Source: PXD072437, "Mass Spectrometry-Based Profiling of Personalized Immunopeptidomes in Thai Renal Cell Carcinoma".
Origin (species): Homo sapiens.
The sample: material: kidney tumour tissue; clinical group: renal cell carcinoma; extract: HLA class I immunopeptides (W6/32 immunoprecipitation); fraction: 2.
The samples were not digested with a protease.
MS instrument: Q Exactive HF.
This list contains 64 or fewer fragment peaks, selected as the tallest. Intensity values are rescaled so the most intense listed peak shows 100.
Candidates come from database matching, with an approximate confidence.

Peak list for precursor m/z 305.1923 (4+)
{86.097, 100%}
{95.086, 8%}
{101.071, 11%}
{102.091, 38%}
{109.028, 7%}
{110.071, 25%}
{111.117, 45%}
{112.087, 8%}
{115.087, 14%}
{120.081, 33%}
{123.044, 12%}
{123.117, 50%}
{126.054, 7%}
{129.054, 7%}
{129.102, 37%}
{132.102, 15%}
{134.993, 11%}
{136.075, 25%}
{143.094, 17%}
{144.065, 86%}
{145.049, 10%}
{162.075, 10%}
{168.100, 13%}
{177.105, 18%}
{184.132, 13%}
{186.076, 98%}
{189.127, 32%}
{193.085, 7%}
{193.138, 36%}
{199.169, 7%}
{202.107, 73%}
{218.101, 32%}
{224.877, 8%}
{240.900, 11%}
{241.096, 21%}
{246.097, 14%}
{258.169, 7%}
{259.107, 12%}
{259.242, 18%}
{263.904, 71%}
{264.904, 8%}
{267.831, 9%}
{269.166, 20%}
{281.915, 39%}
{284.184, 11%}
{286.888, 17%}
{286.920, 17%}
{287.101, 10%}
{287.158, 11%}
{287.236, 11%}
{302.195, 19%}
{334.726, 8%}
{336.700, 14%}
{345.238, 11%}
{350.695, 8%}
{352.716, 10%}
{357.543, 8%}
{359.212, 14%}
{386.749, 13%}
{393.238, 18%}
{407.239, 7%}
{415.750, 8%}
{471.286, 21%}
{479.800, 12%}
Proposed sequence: QRLRYIKQL (confidence 0.90)
Chemical formula: C55H96N18O13; Theoretical neutral mass: 1216.7404 Da; Precursor mass error: -0.3 ppm; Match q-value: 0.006; Protein: Deoxynucleoside triphosphate triphosphohydrolase SAMHD1 (SAMHD1, Q9Y3Z3); Position in protein: 142-150; Protein's organism: Homo sapiens; Order not fixed by the main ion series: Q1-Y5
Assignments:
86.10: imm L/I
136.08: imm Y
471.29: b7-NH3++
269.17: b4-NH3++
132.10: y1
359.21: b5++
479.80: b7++
101.07: a1
415.75: b6++
112.09: imm R-NH3
350.70: b5-NH3++
407.24: b6-NH3++